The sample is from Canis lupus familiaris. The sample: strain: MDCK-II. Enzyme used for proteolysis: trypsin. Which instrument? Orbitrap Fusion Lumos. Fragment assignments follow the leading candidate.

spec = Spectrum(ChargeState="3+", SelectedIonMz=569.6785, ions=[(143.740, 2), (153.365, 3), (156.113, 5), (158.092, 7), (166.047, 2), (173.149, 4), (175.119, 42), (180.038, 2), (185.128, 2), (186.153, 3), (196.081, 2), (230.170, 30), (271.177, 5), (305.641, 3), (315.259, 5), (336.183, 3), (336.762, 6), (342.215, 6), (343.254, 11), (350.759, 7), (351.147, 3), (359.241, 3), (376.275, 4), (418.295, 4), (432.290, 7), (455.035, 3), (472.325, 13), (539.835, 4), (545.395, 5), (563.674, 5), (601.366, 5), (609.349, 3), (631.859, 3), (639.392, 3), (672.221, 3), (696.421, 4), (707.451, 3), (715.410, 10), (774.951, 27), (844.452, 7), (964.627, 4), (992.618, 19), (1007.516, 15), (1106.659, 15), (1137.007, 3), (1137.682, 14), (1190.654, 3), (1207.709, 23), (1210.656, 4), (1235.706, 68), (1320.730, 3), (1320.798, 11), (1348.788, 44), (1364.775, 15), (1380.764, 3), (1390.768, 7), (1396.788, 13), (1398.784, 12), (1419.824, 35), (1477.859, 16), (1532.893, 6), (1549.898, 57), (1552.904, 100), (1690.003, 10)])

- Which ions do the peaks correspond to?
    1235.706 b6
  1348.788 b7
  175.119 y1
  1419.824 b8
  230.170 cleaved tag
  1207.709 a6
  992.618 b4
  1106.659 b5
  1007.516 y8
  1364.775 y9
  472.325 y4
  1320.798 a7
  343.254 b1
  715.410 y6
  158.092 y1-17
  350.759 b2^2+
  432.290 b3^2+
  844.452 y7
  342.215 y3-17
  315.259 a1
  563.674 precursor-18^3+
  271.177 y2-17
  601.366 y5
  964.627 a4
  359.241 y3
  609.349 b6-18^2+
  185.128 internal LA

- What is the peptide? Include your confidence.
  (tmt)-LK(tmt)YENELALR (99%)

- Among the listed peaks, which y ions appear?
  y1, y3, y4, y5, y6, y7, y8 and y9.